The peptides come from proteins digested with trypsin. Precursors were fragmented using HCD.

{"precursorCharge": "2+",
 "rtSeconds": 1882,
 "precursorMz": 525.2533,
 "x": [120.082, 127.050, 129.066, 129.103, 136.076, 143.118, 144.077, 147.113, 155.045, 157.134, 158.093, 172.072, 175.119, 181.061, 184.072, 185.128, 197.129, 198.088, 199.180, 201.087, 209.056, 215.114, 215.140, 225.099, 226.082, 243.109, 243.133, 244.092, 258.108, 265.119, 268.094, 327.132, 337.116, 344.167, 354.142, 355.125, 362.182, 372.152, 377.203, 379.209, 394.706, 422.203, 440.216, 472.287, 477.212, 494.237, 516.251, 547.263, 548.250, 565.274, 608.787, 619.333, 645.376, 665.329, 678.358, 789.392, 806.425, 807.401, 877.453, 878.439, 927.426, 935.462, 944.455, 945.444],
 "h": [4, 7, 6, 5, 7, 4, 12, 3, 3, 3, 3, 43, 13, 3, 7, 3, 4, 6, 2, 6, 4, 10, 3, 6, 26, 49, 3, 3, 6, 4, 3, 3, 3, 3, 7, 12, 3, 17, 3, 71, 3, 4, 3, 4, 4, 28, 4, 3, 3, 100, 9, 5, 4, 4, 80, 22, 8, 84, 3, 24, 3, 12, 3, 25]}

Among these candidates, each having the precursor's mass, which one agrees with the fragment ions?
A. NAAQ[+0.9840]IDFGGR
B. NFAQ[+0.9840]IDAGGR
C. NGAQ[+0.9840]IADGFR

C.

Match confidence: very strong
Fragment annotation:
120.08,imm. F
129.07,internal GA
144.08,a_2
155.05,b_2-NH3
157.13,internal IA-CO
158.09,y_1-NH3
172.07,b_2
175.12,y_1
185.13,internal IA
201.09,internal AQ[+0.9840]
215.11,a_3
215.14,internal Q[+0.9840]I-CO
225.10,b_3-H2O
226.08,b_3-NH3
243.11,b_3
243.13,internal Q[+0.9840]I
244.09,internal ADG
258.11,internal GAQ[+0.9840]
354.14,b_4-H2O
355.13,b_4-NH3
362.18,y_3-NH3
372.15,b_4
379.21,y_3
477.21,y_4-NH3
494.24,y_4
516.25,precursor-H2O²⁺
547.26,y_5-H2O
548.25,y_5-NH3
565.27,y_5
678.36,y_6
789.39,y_7-H2O
807.40,y_7
878.44,y_8
935.46,y_9